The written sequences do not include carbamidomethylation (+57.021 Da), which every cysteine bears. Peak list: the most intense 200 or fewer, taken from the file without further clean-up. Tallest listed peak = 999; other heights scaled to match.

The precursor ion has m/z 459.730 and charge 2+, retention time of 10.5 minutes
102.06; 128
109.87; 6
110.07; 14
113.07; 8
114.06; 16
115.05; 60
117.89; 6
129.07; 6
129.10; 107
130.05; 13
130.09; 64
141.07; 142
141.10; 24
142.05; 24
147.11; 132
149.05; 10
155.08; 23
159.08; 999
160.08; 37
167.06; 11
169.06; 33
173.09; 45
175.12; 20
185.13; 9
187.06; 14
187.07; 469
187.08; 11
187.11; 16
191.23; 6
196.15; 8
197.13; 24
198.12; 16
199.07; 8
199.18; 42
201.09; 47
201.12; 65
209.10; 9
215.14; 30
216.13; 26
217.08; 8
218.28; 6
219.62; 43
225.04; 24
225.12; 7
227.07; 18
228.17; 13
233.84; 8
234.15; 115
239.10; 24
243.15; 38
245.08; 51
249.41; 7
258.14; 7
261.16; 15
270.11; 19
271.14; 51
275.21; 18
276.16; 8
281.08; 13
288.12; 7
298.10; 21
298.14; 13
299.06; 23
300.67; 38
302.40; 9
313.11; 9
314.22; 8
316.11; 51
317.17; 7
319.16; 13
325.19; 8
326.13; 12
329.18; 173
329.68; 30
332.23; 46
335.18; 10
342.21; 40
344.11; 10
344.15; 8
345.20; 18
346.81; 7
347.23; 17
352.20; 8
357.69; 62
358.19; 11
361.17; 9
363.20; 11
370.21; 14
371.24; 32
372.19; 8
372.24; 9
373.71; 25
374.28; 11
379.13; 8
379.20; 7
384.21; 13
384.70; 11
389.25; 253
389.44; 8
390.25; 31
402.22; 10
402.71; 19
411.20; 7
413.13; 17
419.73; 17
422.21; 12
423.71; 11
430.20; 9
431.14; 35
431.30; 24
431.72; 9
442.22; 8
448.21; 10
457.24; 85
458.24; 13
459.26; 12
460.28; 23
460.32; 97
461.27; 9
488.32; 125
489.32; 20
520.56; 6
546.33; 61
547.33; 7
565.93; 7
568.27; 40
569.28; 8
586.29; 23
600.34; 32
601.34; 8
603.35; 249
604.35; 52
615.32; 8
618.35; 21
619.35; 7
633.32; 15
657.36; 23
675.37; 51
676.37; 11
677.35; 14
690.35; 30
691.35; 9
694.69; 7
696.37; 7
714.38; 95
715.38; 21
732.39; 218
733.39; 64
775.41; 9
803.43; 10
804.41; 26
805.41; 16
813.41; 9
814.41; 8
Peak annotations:
| m/z | ion |
|---|---|
| 102.06 | Imm-E |
| 129.10 | y1-18 |
| 130.09 | y1-17 |
| 147.11 | y1 |
| 159.08 | a2 |
| 160.08 | a2 13C |
| 169.06 | b2-18 |
| 173.09 | internal AE-28 |
| 187.07 | b2 |
| 201.09 | internal AE |
| 217.08 | internal ED-28 |
| 227.07 | internal ED-18 |
| 245.08 | internal ED |
| 288.12 | a3 |
| 298.10 | b3-18 |
| 314.22 | internal VK(+114.04)-28 |
| 316.11 | b3 |
| 326.13 | internal EDV-18 |
| 342.21 | internal VK(+114.04) |
| 344.15 | internal EDV |
| 357.69 | y5-18(2+) |
| 358.19 | y5-18(2+) 13C |
| 371.24 | y2-18 |
| 372.24 | y2-18 13C |
| 389.25 | y2 |
| 390.25 | y2 13C |
| 402.22 | y6(2+) |
| 413.13 | b4-18 |
| 431.14 | b4 |
| 457.24 | internal DVK(+114.04) |
| 458.24 | internal DVK(+114.04) 13C |
| 488.32 | y3 |
| 489.32 | y3 13C |
| 586.29 | internal EDVK(+114.04) |
| 603.35 | y4 |
| 604.35 | y4 13C |
| 714.38 | y5-18 |
| 715.38 | y5-18 13C |
| 732.39 | y5 |
| 733.39 | y5 13C |
| 803.43 | y6 |
What it could be:
- DAEDVK(+114.04)K, high
Intensity explained: 61%; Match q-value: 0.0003

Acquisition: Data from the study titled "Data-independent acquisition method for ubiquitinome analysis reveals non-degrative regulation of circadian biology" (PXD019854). The sample is from Homo sapiens. Sample details: strain: U2OS; material: cells; treatment: MG132 (proteasome inhibitor); dose: 10 µM; time: 4 h; medium: DMEM with 10% fetal bovine serum; extract: diGly (K-ε-GG) antibody enrichment; fraction: pool P2. Proteins were cut into peptides with trypsin. The spectra come from Q Exactive, and fragmentation was by HCD.